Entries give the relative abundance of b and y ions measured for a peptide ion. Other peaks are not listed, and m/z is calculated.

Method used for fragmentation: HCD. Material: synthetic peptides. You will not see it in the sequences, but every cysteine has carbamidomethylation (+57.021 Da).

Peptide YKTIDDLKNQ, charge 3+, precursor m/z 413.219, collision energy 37
[
    '147.076' '93' y1
    '195.111' '29' y3^2
    '261.119' '82' y2
    '292.166' '99' b2
    '389.214' '100' y3
    '393.213' '66' b3
    '489.269' '9' b8^2
    '502.298' '26' y4
    '506.297' '15' b4
    '617.325' '10' y5
    '621.324' '8' b5
    '736.351' '16' b6
]

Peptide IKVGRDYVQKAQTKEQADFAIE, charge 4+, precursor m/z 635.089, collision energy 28
[
    '148.060' '100' y1
    '242.186' '8' b2
    '261.145' '24' y2
    '420.247' '2' b11^3
    '466.272' '3' b8^2
    '530.301' '5' b9^2
    '594.348' '7' b10^2
    '623.651' '7' y16^3
    '625.015' '3' b16^3
    '629.867' '7' b11^2
    '648.694' '10' b17^3
    '669.404' '2' b6
    '687.036' '18' b18^3
    '693.896' '9' b12^2
    '736.059' '16' b19^3
    '744.420' '9' b13^2
    '759.738' '47' b20^3
    '808.468' '4' b14^2
    '872.989' '5' b15^2
    '931.536' '2' b8
    '937.018' '4' b16^2
    '972.537' '6' b17^2
    '1030.050' '3' b18^2
    '1059.595' '3' b9
    '1139.103' '11' b20^2
]

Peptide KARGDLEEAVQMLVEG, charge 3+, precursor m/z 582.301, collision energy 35
[
    '200.139' '1' b2
    '205.082' '14' y2
    '207.135' '1' b4^2
    '304.150' '6' y3
    '385.711' '1' b7^2
    '450.233' '4' b8^2
    '485.751' '28' b9^2
    '528.289' '4' b5
    '535.285' '35' b10^2
    '599.315' '100' b11^2
    '641.373' '3' b6
    '664.835' '55' b12^2
    '721.377' '18' b13^2
    '770.416' '3' b7
    '770.911' '4' b14^2
    '899.458' '4' b8
    '970.495' '5' b9
    '1069.564' '8' b10
    '1197.622' '2' b11
    '1328.663' '1' b12
]

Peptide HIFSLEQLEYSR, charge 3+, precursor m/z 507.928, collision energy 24
[
    '175.119' '6' y1
    '213.111' '1' y3^2
    '251.150' '13' b2
    '262.151' '13' y2
    '277.632' '1' y4^2
    '299.671' '4' b5^2
    '334.174' '10' y5^2
    '364.192' '23' b6^2
    '398.203' '4' y6^2
    '398.219' '3' b3
    '425.214' '56' y3
    '428.222' '8' b7^2
    '484.764' '6' b8^2
    '485.251' '30' b4
    '519.267' '1' y8^2
    '549.285' '1' b9^2
    '554.257' '100' y4
    '598.335' '46' b5
    '636.317' '2' y10^2
    '667.341' '70' y5
    '674.333' '1' b11^2
    '727.377' '43' b6
    '795.400' '28' y6
    '855.436' '51' b7
    '924.442' '4' y7
    '968.520' '4' b8
    '1097.563' '1' b9
]

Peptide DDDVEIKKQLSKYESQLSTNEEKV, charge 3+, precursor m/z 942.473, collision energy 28
[
    '118.086' '4' y1
    '231.061' '9' b2
    '246.181' '46' y2
    '346.088' '56' b3
    '375.224' '13' y3
    '445.157' '16' b4
    '504.266' '9' y4
    '574.199' '33' b5
    '687.283' '12' b6
    '700.375' '39' b12^2
    '719.357' '9' y6
    '781.907' '30' b13^2
    '806.389' '32' y7
    '846.428' '46' b14^2
    '889.944' '18' b15^2
    '919.473' '25' y8
    '941.973' '100' y16^2
    '943.473' '10' b8
    '953.973' '17' b16^2
    '1006.021' '17' y17^2
    '1010.515' '34' b17^2
    '1047.532' '12' y9
    '1054.031' '12' b18^2
    '1070.068' '18' y18^2
    '1126.610' '17' y19^2
    '1134.564' '18' y10
    '1191.132' '8' y20^2
    '1226.098' '15' b21^2
    '1263.606' '9' y11
    '1290.619' '27' b22^2
]

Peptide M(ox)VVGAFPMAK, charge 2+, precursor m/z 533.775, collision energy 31
[
    '147.113' '5' y1
    '218.150' '10' y2
    '247.111' '51' b2
    '346.180' '37' b3
    '349.190' '3' y3
    '403.201' '1' b4
    '410.723' '1' y8^2
    '446.243' '69' y4
    '474.238' '2' b5
    '593.312' '17' y5
    '621.307' '2' b6
    '664.349' '10' y6
    '721.370' '90' y7
    '820.439' '100' y8
    '849.400' '1' b8
    '919.507' '8' y9
]

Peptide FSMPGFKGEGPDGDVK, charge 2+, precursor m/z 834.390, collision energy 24
[
    '147.113' '8' y1
    '235.108' '7' b2
    '246.181' '31' y2
    '361.208' '1' y3
    '366.148' '1' b3
    '418.230' '15' y4
    '520.222' '1' b5
    '630.309' '1' y6
    '651.820' '100' y13^2
    '667.291' '5' b6
    '687.331' '9' y7
    '711.803' '4' b14^2
    '717.340' '28' y14^2
    '760.856' '7' y15^2
    '795.386' '3' b7
    '816.373' '7' y8
    '852.407' '3' b8
    '873.395' '18' y9
    '981.450' '6' b9
    '1001.490' '6' y10
    '1148.558' '1' y11
    '1205.580' '4' y12
    '1250.551' '8' b12
    '1302.632' '18' y13
    '1422.599' '14' b14
    '1521.668' '3' b15
]

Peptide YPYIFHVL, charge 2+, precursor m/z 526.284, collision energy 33
[
    '132.102' '18' y1
    '231.170' '29' y2
    '261.123' '63' b2
    '368.229' '39' y3
    '411.203' '26' b6^2
    '444.753' '100' y7^2
    '515.298' '25' y4
    '628.382' '31' y5
    '791.445' '47' y6
    '821.398' '33' b6
    '888.498' '24' y7
]

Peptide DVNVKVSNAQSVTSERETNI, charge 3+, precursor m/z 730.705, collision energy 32
[
    '132.102' '13' y1
    '215.103' '37' b2
    '246.145' '11' y2
    '329.146' '61' b3
    '428.214' '23' b4
    '464.248' '7' b9^2
    '528.278' '3' b10^2
    '571.794' '5' b11^2
    '632.336' '10' y5
    '655.377' '19' b6
    '715.368' '6' b14^2
    '742.409' '7' b7
    '761.379' '15' y6
    '848.411' '40' y7
    '856.452' '9' b8
    '857.940' '5' b16^2
    '881.950' '8' y16^2
    '922.461' '4' b17^2
    '927.489' '11' b9
    '949.458' '100' y8
    '972.985' '4' b18^2
    '988.506' '5' y18^2
    '1048.527' '16' y9
    '1135.559' '28' y10
    '1263.618' '4' y11
]